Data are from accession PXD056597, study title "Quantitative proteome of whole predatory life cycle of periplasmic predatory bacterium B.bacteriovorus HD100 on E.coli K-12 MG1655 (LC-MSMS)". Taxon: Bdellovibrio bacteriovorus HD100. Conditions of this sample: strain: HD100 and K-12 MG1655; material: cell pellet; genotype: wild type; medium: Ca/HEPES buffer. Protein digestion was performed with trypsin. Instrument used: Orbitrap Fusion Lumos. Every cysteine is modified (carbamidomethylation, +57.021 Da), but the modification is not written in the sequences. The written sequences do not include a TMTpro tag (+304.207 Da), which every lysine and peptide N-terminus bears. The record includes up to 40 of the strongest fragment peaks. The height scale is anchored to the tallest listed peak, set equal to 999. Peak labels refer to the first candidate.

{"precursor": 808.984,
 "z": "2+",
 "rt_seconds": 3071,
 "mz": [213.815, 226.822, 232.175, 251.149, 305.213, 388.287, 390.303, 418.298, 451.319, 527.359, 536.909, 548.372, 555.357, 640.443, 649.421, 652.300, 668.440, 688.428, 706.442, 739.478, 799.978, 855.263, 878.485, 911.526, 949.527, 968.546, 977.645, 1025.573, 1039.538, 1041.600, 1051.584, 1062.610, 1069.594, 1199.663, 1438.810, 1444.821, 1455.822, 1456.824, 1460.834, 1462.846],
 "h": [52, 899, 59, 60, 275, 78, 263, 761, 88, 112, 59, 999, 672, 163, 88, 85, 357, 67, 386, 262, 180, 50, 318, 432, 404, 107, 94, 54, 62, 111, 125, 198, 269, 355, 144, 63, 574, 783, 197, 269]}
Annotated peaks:
451.319: y1+
548.372: y2+
649.421: y3+
706.442: y4+
878.485: y6+
949.527: y7+
1062.610: y8+
1199.663: y9+
418.298: b1+
555.357: b2+
668.440: b3+
739.478: b4+
911.526: b6+
968.546: b7+
1069.594: b8+
688.428: y4-H2O+
1051.584: b8-H2O+
390.303: a1+
527.359: a2+
640.443: a3+
1041.600: a8+
799.978: p-H2O++
251.149: HL internal
305.213: tag ion
Best hit: IHLAGDGTPK
How sure: confident
Modified residues: only the fixed ones
Formula: C60[13C]14H123N15[15N]4O20
Calculated mass: 1615.9543 Da
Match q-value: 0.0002
Protein: PLD phosphodiesterase domain-containing protein (Bd1257, Q6MNJ6)
Location: 614-623
Protein's organism: Bdellovibrio bacteriovorus